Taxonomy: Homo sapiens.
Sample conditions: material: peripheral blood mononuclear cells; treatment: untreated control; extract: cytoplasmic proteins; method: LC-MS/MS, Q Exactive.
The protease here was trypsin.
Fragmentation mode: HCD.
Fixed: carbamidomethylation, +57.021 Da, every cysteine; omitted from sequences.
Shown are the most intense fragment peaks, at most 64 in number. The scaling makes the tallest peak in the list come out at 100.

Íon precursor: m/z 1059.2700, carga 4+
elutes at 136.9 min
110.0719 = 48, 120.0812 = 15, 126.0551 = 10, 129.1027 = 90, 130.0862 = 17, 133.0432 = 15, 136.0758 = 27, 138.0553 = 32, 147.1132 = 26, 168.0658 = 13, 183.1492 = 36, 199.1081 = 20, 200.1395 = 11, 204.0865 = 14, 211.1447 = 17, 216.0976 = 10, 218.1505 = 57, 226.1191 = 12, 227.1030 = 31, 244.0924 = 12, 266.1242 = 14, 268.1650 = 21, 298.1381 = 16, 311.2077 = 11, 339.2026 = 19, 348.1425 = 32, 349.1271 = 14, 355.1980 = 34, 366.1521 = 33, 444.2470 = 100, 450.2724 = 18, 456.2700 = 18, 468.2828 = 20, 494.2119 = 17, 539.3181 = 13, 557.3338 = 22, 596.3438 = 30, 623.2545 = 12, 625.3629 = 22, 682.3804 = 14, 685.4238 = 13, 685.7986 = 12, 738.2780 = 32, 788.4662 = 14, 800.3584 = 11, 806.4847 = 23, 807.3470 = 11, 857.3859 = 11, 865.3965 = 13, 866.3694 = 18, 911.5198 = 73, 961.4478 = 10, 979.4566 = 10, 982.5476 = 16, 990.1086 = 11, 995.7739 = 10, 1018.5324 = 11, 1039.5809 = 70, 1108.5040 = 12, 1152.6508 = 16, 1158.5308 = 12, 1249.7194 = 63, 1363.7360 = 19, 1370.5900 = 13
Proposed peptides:
1) NNHQEDKIEFDNEVDKVKQDANCVNPLGAPEKLPEAK at M+1 - 90%
Calculated monoisotopic mass: 4232.0444 Da
Cleavages seen: 20 of 36
Measured neutral mass: 4233.051 Da (M+1 peak)
Stretches of unproven order: N1-H3, F10-D11, N12-E13, V14-V24, P30-E31, P34-E35
Assignments: 110.0719: imm H | 120.0812: imm F | 129.1027: y1-H2O | 130.0862: y1-NH3 | 133.0432: imm C(cam) | 147.1132: y1 | 183.1492: int(PL-CO) | 199.1081: int(PE-CO) | 200.1395: y2-H2O | 211.1447: int(PL) | 216.0976: int(NE-CO) | 218.1505: y2 | 226.1191: int(GAP) | 227.1030: int(PE) | 244.0924: int(NE) | 266.1242: int(HQ) | 268.1650: int(PLG) | 298.1381: int(APE) | 339.2026: int(PLGA) | 348.1425: b3-H2O | 349.1271: b3-NH3 | 355.1980: int(PEK) | 366.1521: b3 | 444.2470: y4 | 456.2700: y8++ | 468.2828: int(PEKL) | 494.2119: b4 | 539.3181: y5-H2O | 557.3338: y5 | 623.2545: b5 | 625.3629: y12++ | 682.3804: y13++ | 685.4238: y6 | 685.7986: b11++ | 738.2780: b6 | 807.3470: b13++ | 866.3694: b7 | 911.5198: y8 | 961.4478: b8-H2O | 979.4566: b8 | 982.5476: y9 | 1039.5809: y10 | 1108.5040: b9 | 1152.6508: y11 | 1249.7194: y12 | 1370.5900: b11